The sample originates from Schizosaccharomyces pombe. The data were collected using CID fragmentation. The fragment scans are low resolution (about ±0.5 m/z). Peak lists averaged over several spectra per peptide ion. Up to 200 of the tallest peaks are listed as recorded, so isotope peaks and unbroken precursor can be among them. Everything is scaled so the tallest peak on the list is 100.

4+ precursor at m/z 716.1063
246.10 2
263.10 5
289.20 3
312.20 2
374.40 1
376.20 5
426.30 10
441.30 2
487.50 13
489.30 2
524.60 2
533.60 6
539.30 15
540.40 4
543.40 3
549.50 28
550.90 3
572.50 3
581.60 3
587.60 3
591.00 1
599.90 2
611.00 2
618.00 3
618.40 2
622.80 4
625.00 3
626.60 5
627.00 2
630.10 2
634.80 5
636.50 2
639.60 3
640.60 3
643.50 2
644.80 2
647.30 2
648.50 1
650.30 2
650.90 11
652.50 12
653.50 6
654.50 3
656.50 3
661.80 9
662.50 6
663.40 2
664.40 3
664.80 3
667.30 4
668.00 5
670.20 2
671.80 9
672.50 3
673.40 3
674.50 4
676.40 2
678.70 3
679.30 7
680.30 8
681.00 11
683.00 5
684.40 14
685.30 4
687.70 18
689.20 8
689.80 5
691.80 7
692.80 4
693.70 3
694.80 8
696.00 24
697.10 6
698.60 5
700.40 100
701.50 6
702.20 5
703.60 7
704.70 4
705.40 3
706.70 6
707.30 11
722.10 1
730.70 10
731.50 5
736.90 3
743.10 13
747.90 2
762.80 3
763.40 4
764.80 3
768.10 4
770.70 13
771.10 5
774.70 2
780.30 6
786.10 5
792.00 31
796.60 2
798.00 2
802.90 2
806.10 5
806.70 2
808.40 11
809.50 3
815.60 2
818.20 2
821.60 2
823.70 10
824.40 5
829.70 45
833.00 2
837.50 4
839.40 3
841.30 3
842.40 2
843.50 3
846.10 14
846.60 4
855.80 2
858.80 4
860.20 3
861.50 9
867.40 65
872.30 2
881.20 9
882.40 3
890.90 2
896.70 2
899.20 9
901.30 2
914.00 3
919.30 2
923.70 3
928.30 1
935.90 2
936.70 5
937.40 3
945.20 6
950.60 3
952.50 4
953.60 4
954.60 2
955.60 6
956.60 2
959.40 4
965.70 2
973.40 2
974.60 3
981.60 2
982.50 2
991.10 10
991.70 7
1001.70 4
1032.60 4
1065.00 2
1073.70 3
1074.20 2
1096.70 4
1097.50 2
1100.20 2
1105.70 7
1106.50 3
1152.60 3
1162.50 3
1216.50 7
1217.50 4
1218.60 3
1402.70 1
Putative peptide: DM[+15.9949]LLM[+15.9949]SHLQDSVHAADIATQILHNR (0.99)
Share of listed intensity explained: 34% | Bonds covered: 16 of 24 | Protein: Eukaryotic translation initiation factor 3 subunit C (nip1, O14164) | Location: 595-619 | Organism: Schizosaccharomyces pombe | Residues whose order the peaks leave open: D1-M2, S6-Q9, S11-V12, A14-D16, N24-R25
Explained peaks: y2 +NR at 289.20, y3 +H at 426.30, y4 +L at 539.30, y5 +I at 652.50, y8 +ATQ at 952.50, y12^2+ at 661.80, y13^2+ +H at 730.70, y15^2+ +SV at 823.70, y15^3+ at 549.50, y16^2+ +D at 881.20, y20^3+ at 743.10, y21^3+ +M[+15.9949] at 792.00, y22^3+ +L at 829.70, y23^3+ +L at 867.40, b2 +DM[+15.9949] at 263.10, b3 +L at 376.20, b4 +L at 489.30, b10 at 1216.50, b12 +SV at 1402.70, b13^2+ +H at 770.70, b16^2+ +AAD at 899.20, b18^2+ +IA at 991.10, b19^3+ +T at 694.80, b8^2+ or y13^3+ at 487.50, y4 M+1 at 540.40, y5 M+1 at 653.50, b10 M+1 at 1217.50